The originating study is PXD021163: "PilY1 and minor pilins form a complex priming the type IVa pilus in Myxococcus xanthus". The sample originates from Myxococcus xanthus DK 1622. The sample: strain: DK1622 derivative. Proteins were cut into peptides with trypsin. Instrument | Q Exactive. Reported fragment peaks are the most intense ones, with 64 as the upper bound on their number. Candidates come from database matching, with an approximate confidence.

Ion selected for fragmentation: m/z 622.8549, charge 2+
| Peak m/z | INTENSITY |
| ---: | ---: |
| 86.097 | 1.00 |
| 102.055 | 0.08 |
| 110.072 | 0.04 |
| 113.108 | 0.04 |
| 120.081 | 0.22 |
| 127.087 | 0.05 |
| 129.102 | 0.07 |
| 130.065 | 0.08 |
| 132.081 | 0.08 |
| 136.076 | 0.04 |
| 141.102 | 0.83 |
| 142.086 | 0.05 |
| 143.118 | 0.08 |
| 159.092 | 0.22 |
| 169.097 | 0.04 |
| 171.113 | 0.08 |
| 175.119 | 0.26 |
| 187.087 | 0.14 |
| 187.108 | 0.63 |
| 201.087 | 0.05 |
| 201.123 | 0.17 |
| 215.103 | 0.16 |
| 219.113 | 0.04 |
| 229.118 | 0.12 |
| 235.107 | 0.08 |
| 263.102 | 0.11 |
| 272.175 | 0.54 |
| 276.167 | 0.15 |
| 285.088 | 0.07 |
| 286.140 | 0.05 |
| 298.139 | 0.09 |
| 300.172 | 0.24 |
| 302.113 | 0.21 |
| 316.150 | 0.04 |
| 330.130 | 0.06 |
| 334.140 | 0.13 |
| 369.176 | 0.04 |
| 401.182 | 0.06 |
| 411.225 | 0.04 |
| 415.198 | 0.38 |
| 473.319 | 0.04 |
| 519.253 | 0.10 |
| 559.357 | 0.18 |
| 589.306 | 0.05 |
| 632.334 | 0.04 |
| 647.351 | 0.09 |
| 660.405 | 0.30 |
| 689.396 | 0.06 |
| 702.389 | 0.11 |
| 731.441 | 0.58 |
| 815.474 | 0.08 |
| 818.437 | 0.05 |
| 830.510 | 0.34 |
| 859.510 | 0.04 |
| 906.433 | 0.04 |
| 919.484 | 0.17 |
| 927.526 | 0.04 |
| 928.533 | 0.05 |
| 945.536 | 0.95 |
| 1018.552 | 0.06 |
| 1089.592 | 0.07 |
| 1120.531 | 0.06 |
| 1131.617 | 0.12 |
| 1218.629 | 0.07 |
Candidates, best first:
- IWDVATGTLIR	near certain, 99%
Molecular formula: C57H93N15O16; Calculated mass: 1243.6925 Da; Species: Myxococcus xanthus
Fragment assignments: immonium L/I = 86.097, int(VA-28) = 143.118, immonium W = 159.092, int(VA) = 171.113, y1 = 175.119, a2 = 272.175, int(DVA) = 286.140, b2 = 300.172, int(WD) = 302.113, int(WDV) = 401.182, b3 = 415.198, y5 = 559.357, y6 = 660.405, y7 = 731.441, y8 = 830.510, y9-18 = 927.526, y9-18 iso1 = 928.533, y9 = 945.536, y10 = 1131.617
Looks chimeric with: DVDFAVEAVTESEGLKR, 3+, precursor 622.32. Ions: b2 = 215.103, b3 = 330.130, y4 = 473.319, y6 = 689.396, y7 = 818.437, y8 = 919.484, y9 = 1018.552, y10 = 1089.592, y11 = 1218.629